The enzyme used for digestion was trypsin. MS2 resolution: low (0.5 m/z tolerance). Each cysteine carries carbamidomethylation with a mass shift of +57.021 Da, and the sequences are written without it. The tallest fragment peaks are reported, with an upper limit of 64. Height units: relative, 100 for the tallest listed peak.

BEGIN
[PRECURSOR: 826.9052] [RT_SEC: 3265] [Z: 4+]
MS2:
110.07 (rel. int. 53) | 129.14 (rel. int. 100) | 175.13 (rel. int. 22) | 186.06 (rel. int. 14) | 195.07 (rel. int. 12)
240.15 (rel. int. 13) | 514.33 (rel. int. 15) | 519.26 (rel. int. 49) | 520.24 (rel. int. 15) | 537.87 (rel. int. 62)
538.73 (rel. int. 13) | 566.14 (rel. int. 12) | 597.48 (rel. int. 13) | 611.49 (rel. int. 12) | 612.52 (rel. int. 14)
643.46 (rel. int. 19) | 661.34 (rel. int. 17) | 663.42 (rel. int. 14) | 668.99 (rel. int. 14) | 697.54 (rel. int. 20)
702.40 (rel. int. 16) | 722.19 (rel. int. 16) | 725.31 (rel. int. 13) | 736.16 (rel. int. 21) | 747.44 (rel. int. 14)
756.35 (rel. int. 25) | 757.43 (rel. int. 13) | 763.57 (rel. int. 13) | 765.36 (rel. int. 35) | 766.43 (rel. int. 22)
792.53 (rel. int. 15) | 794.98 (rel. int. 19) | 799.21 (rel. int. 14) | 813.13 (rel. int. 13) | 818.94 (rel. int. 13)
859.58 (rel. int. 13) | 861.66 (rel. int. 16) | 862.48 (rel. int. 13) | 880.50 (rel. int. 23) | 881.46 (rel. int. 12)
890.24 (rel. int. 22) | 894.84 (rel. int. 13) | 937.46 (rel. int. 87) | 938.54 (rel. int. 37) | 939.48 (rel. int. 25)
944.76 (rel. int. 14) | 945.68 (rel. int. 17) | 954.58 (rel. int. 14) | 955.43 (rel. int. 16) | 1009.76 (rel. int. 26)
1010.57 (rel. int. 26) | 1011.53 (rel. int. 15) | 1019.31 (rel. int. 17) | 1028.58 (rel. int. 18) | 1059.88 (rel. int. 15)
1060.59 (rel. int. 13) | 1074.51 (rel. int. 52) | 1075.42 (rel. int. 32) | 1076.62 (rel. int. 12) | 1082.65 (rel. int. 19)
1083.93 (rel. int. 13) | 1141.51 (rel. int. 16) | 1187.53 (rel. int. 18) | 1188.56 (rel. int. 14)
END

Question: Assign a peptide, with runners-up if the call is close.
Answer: KANAEELASNLKQEGHNLGLLHGDMDQSER (very high, 99%)

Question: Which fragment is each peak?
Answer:
- y8, 937.46
- y9²⁺, 537.87
- imm H, 110.07
- y9, 1074.51
- y4, 519.26
- y8+i, 938.54
- y6, 765.36
- y9+i, 1075.42
- b7, 756.35
- y7, 880.50
- y16²⁺, 890.24
- y1, 175.13
- y6+i, 766.43
- y13²⁺, 736.16
- b6, 643.46
- y19²⁺, 1082.65
- y10, 1187.53
- b10, 1028.58
- b11, 1141.51
- y15²⁺, 861.66
- y4+i, 520.24
- b20²⁺ or y29³⁺, 1059.88
- b5, 514.33
- b15²⁺, 792.53
- y10+i, 1188.56
- y17²⁺, 954.58
- b7+i, 757.43
- y7+i, 881.46

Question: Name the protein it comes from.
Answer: ATP-dependent RNA helicase DDX42 (Ddx42, Q810A7), residues 508 to 537.

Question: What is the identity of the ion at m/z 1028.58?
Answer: Peak at m/z 1028.58, assigned b10: the first 10 residues (KANAEELASN), charge 1+.

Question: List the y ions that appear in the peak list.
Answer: y1, y4, y6, y7, y8, y9, y10, y13, y15, y16, y17 and y19.